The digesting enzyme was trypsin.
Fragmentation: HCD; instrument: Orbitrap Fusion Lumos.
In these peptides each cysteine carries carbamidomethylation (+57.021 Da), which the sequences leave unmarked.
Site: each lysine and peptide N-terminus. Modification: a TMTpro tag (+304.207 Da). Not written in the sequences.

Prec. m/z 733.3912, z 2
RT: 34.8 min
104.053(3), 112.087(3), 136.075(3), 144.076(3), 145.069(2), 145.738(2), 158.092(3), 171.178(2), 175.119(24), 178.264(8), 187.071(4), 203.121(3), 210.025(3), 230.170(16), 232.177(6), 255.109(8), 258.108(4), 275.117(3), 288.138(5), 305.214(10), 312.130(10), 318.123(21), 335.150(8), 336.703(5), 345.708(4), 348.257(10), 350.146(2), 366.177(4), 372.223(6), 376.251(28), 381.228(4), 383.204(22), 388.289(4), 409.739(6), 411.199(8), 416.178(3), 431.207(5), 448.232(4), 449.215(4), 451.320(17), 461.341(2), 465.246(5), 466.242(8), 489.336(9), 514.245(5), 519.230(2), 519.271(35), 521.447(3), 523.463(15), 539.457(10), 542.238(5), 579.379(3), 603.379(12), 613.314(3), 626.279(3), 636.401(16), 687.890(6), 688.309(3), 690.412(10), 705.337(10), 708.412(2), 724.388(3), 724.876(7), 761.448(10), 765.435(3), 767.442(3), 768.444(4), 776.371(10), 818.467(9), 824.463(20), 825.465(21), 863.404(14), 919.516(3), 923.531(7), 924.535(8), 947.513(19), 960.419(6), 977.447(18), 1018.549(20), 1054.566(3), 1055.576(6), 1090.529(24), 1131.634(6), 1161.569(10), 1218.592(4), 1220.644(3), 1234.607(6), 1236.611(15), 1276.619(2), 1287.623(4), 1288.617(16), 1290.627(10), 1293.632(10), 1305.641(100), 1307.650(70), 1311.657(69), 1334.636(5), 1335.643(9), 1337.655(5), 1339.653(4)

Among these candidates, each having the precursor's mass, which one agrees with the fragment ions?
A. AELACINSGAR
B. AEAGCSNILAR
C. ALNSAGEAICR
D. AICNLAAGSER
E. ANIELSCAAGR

Candidate C.

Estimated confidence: 0.99
Fragment annotation: 519.271 is y4, 376.251 is b1, 1090.529 is y10, 175.119 is y1, 318.123 is y2-NH3, 1018.549 is b8, 947.513 is b7, 977.447 is y9, 863.404 is y8, 603.379 is b3, 776.371 is y7, 348.257 is a1, 761.448 is b5, 305.214 is intact tag, 690.412 is b4, 705.337 is y6, 489.336 is b2, 818.467 is b6, 335.150 is y2, 724.876 is precursor-NH3²⁺, 960.419 is y9-NH3, 1131.634 is b9, 431.207 is y3-NH3, 448.232 is y3, 258.108 is int(AGE), 688.309 is y6-NH3, 919.516 is a7, 158.092 is y1-NH3, 724.388 is precursor-H2O²⁺, 112.087 is R-NH3 immonium, 461.341 is a2